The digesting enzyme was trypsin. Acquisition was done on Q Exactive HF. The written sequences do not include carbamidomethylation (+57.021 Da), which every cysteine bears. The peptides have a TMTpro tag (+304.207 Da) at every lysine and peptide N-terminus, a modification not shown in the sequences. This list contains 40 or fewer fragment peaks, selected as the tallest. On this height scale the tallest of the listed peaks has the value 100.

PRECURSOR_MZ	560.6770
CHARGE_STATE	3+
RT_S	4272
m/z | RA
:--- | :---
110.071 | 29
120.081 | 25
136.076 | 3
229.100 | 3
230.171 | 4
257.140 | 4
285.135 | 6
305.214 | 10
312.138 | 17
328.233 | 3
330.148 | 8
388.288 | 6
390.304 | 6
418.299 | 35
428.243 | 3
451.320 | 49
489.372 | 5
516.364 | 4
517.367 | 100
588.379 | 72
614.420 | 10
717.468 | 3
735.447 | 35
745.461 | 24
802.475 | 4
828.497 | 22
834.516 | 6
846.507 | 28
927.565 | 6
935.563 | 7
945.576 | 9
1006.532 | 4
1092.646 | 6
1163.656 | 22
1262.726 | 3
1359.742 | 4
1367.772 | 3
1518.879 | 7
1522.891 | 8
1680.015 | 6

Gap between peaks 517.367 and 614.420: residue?
It works out to 97.053, which fits proline (P) (residue mass 97.053).

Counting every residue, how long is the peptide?
Length: 9 residues.

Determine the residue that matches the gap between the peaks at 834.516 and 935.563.
The gap comes to 101.047. The residue that fits is threonine (T), residue mass 101.048.

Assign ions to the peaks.
y1+ +K at 451.320; y2+ +H at 588.379; y3+ +F at 735.447; y4+ +V at 834.516; y5+ +T at 935.563; y7+ +PM at 1163.656; y8+ +V at 1262.726; b1+ +L at 418.299; b2+ +V at 517.367; b3+ +P at 614.420; b4+ +M at 745.461; b5+ +T at 846.507; b6+ +V at 945.576; b7+ +F at 1092.646; b5-H2O+ at 828.497; b6-H2O+ at 927.565; a1+ at 390.304; a2+ at 489.372; a4+ at 717.468; prec+ at 1680.015; int PM at 229.100; int FH-CO at 257.140; int FH at 285.135; int PMT-H2O at 312.138; int PMT at 330.148; immonium H at 110.071; immonium F at 120.081; intact tag at 305.214

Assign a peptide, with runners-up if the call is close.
{"LVPMTVFHK": "99%"}

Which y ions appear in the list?
y1, y2, y3, y4, y5, y7 and y8.

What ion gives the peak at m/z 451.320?
Ion y1+ is the peak at m/z 451.320: the last residue (K), charge 1+.

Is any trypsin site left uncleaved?
No missed cleavages.